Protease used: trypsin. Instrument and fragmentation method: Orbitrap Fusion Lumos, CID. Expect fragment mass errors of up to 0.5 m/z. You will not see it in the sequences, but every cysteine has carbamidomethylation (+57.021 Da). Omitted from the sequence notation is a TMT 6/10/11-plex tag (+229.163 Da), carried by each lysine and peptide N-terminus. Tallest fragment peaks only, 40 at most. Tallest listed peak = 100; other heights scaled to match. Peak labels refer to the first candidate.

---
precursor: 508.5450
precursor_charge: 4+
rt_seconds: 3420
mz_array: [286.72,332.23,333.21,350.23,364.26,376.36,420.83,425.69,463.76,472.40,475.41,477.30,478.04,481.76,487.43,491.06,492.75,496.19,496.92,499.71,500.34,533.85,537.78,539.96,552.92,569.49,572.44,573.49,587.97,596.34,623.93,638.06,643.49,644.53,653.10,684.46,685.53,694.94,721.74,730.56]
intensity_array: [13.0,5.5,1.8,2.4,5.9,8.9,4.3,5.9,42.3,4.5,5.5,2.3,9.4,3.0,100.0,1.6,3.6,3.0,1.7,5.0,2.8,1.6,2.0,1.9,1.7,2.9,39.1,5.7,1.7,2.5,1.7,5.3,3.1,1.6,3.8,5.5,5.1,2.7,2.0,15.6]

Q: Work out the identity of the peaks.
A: 376.36 y1 +K; 475.41 y2 +V; 572.44 y3 +P; 286.72 y3^2; 643.49 y4 +A; 653.10 y10^2; 569.49 b8^2; 638.06 b9^2 +H; 694.94 b10^2 +N; 463.76 b10^3; 730.56 b11^2 +A; 487.43 b11^3; 573.49 y3+i; 644.53 y4+i

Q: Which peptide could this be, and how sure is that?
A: ECAHLLLAHNAPVK [0.99]